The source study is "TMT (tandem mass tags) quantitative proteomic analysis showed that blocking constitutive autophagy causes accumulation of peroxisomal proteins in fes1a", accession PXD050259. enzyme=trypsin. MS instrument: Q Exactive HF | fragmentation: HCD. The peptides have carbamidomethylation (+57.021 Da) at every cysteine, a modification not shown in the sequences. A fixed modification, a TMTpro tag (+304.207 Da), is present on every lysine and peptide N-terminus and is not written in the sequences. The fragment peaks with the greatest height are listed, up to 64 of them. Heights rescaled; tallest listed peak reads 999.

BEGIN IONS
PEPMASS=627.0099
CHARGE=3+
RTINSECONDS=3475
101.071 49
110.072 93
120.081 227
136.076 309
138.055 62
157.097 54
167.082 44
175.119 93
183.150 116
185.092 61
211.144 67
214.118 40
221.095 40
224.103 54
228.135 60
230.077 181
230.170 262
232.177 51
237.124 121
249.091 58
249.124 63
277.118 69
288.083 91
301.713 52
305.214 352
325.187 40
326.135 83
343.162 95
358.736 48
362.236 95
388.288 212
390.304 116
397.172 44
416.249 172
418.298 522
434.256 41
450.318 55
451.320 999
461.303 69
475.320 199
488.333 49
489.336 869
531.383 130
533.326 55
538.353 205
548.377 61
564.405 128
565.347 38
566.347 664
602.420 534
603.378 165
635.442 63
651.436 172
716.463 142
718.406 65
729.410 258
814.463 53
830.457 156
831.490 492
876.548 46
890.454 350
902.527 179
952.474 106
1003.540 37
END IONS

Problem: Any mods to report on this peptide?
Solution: Yes. On the peptide: oxidation on M7.

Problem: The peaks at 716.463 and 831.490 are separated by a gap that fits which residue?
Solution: A difference of 115.027 is observed; it matches aspartate (D), residue mass 115.027.

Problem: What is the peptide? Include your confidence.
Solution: LALNDAM[Oxidation]TYDK
Match probability: 99%

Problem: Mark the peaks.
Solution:
y1 +K	451.32
y2 +D	566.35
y3 +Y	729.41
y4 +T	830.46
b1 +L	418.30
b2 +A	489.34
b3 +L	602.42
b4 +N	716.46
b5 +D	831.49
b6 +A	902.53
b5-NH3	814.46
a1	390.30
int(M[Oxidation]T-CO)	221.10
int(LN)	228.14
int(ND)	230.08
int(M[Oxidation]T)	249.09
int(LND)	343.16
imm Y	136.08
whole tag	305.21

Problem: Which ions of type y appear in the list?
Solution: y1, y2, y3 and y4.

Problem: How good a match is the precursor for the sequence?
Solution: Error in ppm: +1.3 (calculated m/z 627.0091).

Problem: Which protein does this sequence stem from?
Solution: Thylakoid lumenal 29 kDa protein, chloroplastic (TL29, P82281), residues 119 to 129 (shared; other genes: 2).

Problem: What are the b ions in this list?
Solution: b1, b2, b3, b4, b5 and b6.